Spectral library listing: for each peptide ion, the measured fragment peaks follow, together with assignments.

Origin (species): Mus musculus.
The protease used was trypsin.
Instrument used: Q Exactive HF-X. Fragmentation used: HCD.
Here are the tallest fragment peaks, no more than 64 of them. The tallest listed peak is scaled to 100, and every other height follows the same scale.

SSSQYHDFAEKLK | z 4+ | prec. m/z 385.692
- 110.07/75.83 <imm(H)>
- 120.08/68.46 <imm(F)>
- 129.10/100.00 <y(1)-H2O>
- 136.08/50.29 <imm(Y)>
- 147.08/62.99 <a(2)>
- 147.11/54.39 <y(1)>
- 201.12/12.89
- 216.10/18.19 <internal SQ>
- 238.12/25.00
- 239.11/33.03
- 240.14/11.34
- 260.20/34.50 <y(2)>
- 301.13/22.27 <internal YH>
- 338.18/31.10
- 351.53/25.88
- 402.71/12.18
- 467.22/16.76
- 475.24/49.27
- 494.27/24.38 <y(8)++>
- 517.33/13.04 <y(4)>
- 545.30/19.89
- 566.29/12.27
- 575.80/12.81 <y(9)++>
- 588.36/10.72
- 601.37/27.22
- 631.32/18.75
- 631.82/11.71
- 657.28/8.73
- 673.36/29.22
- 700.43/4.49
- 704.36/3.49
- 735.44/9.33 <y(6)>
- 745.29/3.41
- 763.30/2.87
- 802.42/13.57
- 823.40/2.55
- 850.47/15.78 <y(7)>
- 874.35/3.43
- 978.40/2.44
- 986.48/1.45
- 987.51/4.44
- 1002.43/1.76
- 1097.49/1.03
Estimated probability: 99%

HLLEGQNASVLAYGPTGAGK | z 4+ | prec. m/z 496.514
- 147.11/14.40 <y(1)>
- 157.13/17.49
- 163.06/14.32
- 175.12/22.94
- 185.16/14.16
- 187.14/12.48
- 227.03/25.24
- 236.99/13.64
- 243.15/49.71
- 251.15/20.13 <b(2)>
- 263.04/12.32
- 309.01/21.13
- 332.19/16.63 <y(4)>
- 346.22/9.59 <b(3)-H2O>
- 364.23/11.38 <b(3)>
- 381.03/67.09
- 388.23/21.35
- 453.05/64.60
- 485.28/100.00
- 487.26/31.30
- 487.75/35.60
- 513.00/11.69
- 525.08/18.77
- 530.29/23.68 <y(6)>
- 560.31/11.63
- 567.33/12.10
- 587.32/39.65 <y(7)>
- 606.32/6.11
- 638.34/9.91
- 678.36/15.73 <b(6)>
- 693.35/14.77
- 695.45/5.65
- 750.38/23.17 <y(8)>
- 764.45/5.36
- 781.42/6.71
- 792.41/17.77
- 803.41/3.83 <y(9)-H2O>
- 815.44/4.71
- 821.41/14.97 <y(9)>
- 863.45/5.44
- 894.51/4.33
- 915.43/3.96
- 932.46/13.13 <b(9)-H2O>
- 934.49/8.84
- 950.48/4.54 <b(9)>
- 1015.49/3.96
- 1031.52/3.56 <b(10)-H2O>
- 1032.52/5.48
- 1049.54/6.90 <b(10)>
- 1233.64/1.22
Estimated probability: 99%

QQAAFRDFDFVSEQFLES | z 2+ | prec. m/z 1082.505
- 159.09/14.93
- 175.12/18.21
- 177.10/15.64
- 183.15/12.08
- 185.16/13.05
- 199.11/17.24
- 205.10/25.88
- 213.16/32.30
- 217.08/69.68 <y(2)-H2O>
- 243.13/33.33 <internal LE>
- 244.17/43.65
- 261.16/23.66 <internal FL>
- 311.14/13.50 <b(3)-NH3>
- 328.16/14.26 <b(3)>
- 334.14/17.20
- 345.14/48.49 <internal SEQ>
- 387.17/11.16
- 390.20/11.87 <internal FLE>
- 430.26/10.91
- 492.21/16.97 <internal SEQF>
- 517.25/16.55
- 518.26/14.73 <internal EQFL>
- 582.36/10.24
- 586.33/15.41
- 591.28/9.04
- 605.29/26.93 <y(5)-H2O>
- 614.29/14.33
- 654.81/13.12 <b(11)-NH3++>
- 663.31/13.88 <b(11)++>
- 697.83/13.53 <b(12)-H2O++>
- 698.32/15.67 <b(12)-NH3++>
- 753.35/11.46
- 762.34/21.12 <b(13)-H2O++>
- 770.87/12.30
- 771.36/16.56 <b(13)++>
- 820.94/100.00
- 826.38/38.48 <b(14)-H2O++>
- 900.41/20.68 <b(15)-NH3++>
- 908.92/14.47 <b(15)++>
- 949.46/11.17
- 964.46/11.13 <b(8)>
- 1010.57/35.30
- 1062.46/33.23 <b(9)-NH3>
- 1079.49/40.06 <b(9)>
- 1198.58/13.71
- 1209.53/25.39 <b(10)-NH3>
- 1226.56/22.95 <b(10)>
- 1297.64/18.23
- 1308.60/39.55 <b(11)-NH3>
- 1325.62/60.99 <b(11)>
- 1412.65/14.58 <b(12)>
- 1413.67/15.12 <b(12) isotope>
- 1414.65/11.83
- 1524.68/17.20 <b(13)-NH3>
- 1541.72/32.93 <b(13)>
- 1543.75/15.67
- 1544.78/11.13
- 1640.86/24.90
- 1641.84/18.01
- 1642.81/12.05
- 1652.73/12.61 <b(14)-NH3>
- 1669.75/17.36 <b(14)>
- 1717.76/13.81
- 1838.91/9.04
Estimated probability: 99%